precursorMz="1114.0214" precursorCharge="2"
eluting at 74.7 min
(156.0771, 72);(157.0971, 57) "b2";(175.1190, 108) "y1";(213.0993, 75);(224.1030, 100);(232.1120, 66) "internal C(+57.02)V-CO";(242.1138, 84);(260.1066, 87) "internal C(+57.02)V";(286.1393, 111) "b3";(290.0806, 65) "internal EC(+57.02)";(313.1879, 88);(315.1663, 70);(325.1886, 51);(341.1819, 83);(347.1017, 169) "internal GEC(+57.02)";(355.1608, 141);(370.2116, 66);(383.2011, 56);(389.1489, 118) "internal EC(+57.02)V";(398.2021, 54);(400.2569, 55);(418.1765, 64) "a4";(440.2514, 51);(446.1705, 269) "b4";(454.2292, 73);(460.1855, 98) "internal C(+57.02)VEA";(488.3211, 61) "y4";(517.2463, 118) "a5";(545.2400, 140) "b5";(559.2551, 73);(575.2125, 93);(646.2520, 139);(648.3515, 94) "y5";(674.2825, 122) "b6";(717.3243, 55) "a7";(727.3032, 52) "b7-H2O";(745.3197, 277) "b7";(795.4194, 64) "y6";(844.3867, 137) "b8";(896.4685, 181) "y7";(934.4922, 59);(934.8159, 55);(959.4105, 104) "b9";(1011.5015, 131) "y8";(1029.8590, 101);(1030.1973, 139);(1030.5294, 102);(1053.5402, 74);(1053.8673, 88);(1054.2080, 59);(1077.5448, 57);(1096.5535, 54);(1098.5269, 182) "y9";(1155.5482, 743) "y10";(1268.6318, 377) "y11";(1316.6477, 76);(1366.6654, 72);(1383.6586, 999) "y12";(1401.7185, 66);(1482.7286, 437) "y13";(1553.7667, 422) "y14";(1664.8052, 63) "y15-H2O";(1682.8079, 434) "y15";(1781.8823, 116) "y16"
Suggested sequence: VGEC(+57.02)VEAVDLGSDTFC(+57.02)SLIR
Certainty: 99%
Modified residues: carbamidomethylation on C4 and carbamidomethylation on C16; Theoretical neutral mass: 2226.0297 Da; Precursor error: -0.6 ppm; Matched intensity: 73%; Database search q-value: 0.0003; Organism: Psylliodes chrysocephalus; Residues the ladder does not order: V1-G2, S17-I19

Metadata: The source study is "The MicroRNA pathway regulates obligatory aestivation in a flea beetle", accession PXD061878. Organism(s): Psylliodes chrysocephalus. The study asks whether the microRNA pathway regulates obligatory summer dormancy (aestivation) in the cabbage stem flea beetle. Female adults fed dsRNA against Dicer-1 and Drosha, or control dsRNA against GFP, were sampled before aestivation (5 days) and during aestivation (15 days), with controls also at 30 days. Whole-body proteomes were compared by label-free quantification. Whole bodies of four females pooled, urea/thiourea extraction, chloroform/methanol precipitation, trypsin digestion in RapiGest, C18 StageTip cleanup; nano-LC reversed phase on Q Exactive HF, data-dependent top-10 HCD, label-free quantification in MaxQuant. Conditions of this sample: material: whole body, adult females (pool of 4). Proteins were digested with trypsin. Peptide fragmentation: HCD.